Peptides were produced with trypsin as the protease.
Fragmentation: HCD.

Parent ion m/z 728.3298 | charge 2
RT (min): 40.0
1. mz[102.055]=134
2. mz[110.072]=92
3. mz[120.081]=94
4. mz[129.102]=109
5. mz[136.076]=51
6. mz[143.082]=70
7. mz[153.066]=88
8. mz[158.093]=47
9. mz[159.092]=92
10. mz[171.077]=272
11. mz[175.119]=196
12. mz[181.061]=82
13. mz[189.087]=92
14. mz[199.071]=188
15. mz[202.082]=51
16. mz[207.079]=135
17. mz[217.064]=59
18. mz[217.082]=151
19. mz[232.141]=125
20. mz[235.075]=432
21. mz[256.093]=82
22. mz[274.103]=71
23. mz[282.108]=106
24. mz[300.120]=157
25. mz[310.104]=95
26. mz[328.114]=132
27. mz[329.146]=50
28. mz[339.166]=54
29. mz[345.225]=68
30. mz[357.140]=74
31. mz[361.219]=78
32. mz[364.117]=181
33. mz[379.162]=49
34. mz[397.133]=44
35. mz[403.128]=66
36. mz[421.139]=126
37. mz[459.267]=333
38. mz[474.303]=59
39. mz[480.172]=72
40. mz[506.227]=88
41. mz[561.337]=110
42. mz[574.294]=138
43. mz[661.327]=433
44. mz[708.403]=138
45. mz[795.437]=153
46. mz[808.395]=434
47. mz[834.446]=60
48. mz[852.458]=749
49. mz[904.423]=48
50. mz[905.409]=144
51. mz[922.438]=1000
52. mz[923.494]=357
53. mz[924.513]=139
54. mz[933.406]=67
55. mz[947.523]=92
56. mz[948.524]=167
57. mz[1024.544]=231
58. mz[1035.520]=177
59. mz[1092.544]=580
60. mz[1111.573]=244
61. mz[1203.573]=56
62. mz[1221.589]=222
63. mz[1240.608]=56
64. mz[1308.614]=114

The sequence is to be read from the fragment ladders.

The precursor at m/z 728.3298 with charge 2+ has a neutral mass of 1454.645 Da.

Start at 19.018 (water plus a proton) and follow the y series from the C-terminus:
y1 175.119: +156.101 = R
y2 232.141: +57.022 = G
y3 345.225: +113.084 = L/I
y4 459.267: +114.042 = N
y5 574.294: +115.027 = D
y6 661.327: +87.033 = S
y7 808.395: +147.068 = F
y8 922.438: +114.043 = N
y9 1035.520: +113.082 = L/I
y10 1092.544: +57.024 = G
y11 1221.589: +129.045 = E
y12 1308.614: +87.025 = S
What is left from the last y ion to MH+: 147.04 = M(+15.99)

b ions: N-terminus first, starting mass one proton (1.007):
b2 235.075: +234.068 = possibly M(+15.99) + S (order not shown)
b3 364.117: +129.042 = E
b4 421.139: +57.022 = G

This spectrum was matched to M(+15.99)SEGINFSDNLGR, which has a computed mass of 1454.646 Da. The ladders do not distinguish L from I.

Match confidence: 99%
Assignments: y(1) 175.119; y(2) 232.141; y(3) 345.225; y(4) 459.267; y(5) 574.294; y(6) 661.327; y(7) 808.395; y(8) 922.438; y(9) 1035.520; y(10) 1092.544; y(11) 1221.589; y(12) 1308.614; b(2) 235.075; b(3) 364.117; b(4) 421.139; y(1)-NH3 158.093; y(8)-H2O 904.423; y(8)-NH3 905.409; y(11)-H2O 1203.573; b(2)-CH4SO 171.077; b(2)-H2O 217.064; b(3)-CH4SO 300.120; b(4)-CH4SO 357.140; b(4)-H2O 403.128; a(2) 207.079; internal SEG-H2O 256.093; internal SEG 274.103; E immonium 102.055; F immonium 120.081
Further peaks fit a co-eluting peptide: ESESTAGSFSLSVR (2+), giving b(2) 217.082; y(3) 361.219; y(4) 474.303; y(5) 561.337; y(6) 708.403; y(7) 795.437; y(8) 852.458; y(9) 923.494; y(10) 1024.544; y(11) 1111.573